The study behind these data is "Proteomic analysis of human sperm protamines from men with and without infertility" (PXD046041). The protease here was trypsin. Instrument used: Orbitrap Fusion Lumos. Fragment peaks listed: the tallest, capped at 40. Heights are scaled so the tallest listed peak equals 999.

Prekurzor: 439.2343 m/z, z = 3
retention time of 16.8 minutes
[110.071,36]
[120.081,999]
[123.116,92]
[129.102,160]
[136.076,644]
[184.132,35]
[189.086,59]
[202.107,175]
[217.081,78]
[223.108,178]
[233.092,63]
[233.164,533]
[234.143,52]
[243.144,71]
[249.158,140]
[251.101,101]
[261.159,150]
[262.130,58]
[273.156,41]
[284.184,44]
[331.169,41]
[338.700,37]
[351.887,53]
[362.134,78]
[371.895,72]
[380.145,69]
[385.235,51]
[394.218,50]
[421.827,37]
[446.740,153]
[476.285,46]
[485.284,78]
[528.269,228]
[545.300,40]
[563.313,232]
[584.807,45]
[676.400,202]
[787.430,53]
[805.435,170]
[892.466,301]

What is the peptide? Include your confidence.
* FLYSELSNKSK, 0.99

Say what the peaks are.
120.081 [immonium F], 129.102 [y1-H2O], 136.076 [immonium Y], 189.086 [internal SE-CO], 217.081 [internal SE], 223.108 [internal YS-CO], 233.092 [internal YS-H2O], 233.164 [a2], 234.143 [y2], 243.144 [b2-H2O], 251.101 [internal YS], 261.159 [b2], 273.156 [y5-H2O²⁺], 338.700 [y6²⁺], 362.134 [internal YSE-H2O], 380.145 [internal YSE], 394.218 [y7-H2O²⁺], 446.740 [y8²⁺], 476.285 [y4], 528.269 [y9²⁺], 545.300 [y5-H2O], 563.313 [y5], 584.807 [y10²⁺], 676.400 [y6], 787.430 [y7-H2O], 805.435 [y7], 892.466 [y8]

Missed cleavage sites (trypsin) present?
The missed-cleavage count is 1, with no cut after K9.

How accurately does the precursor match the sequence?
Theory gives m/z 439.2346; the error is then -0.7 ppm.